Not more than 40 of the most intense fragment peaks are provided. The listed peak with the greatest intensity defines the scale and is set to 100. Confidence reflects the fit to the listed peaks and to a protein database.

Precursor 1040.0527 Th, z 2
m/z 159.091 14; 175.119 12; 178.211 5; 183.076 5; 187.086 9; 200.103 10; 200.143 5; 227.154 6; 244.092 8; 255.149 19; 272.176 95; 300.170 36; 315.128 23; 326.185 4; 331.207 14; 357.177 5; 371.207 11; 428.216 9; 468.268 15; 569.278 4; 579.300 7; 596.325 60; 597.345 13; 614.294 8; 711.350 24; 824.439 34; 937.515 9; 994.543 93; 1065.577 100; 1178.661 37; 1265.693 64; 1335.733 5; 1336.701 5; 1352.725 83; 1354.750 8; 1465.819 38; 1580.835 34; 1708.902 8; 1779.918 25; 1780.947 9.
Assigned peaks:
175.119 y1
331.207 y3
468.268 y4
596.325 y5
711.350 y6
824.439 y7
937.515 y8
994.543 y9
1065.577 y10
1178.661 y11
1265.693 y12
1352.725 y13
1465.819 y14
1580.835 y15
1708.902 y16
1779.918 y17
300.170 b2
371.207 b3
614.294 b5
579.300 y5-NH3
272.176 a2
200.103 AQ internal
244.092 QD internal
315.128 AQD internal
357.177 QDL internal
428.216 IAQD internal
159.091 W immonium
Possible identities:
* WIAQDLSSLAGLLDQHGVR 0.99
Modified residues: none; Chemical formula: C92H147N27O28; Share of listed intensity explained: 90%; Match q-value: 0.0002; Observed mass: 2078.091 Da; Residues whose order the peaks leave open: W1-I2, G17-V18

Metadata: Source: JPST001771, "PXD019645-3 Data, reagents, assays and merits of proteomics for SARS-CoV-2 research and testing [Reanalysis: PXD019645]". Sample details: material: cells. Protein cleavage by trypsin. Spectra from Orbitrap Fusion Lumos.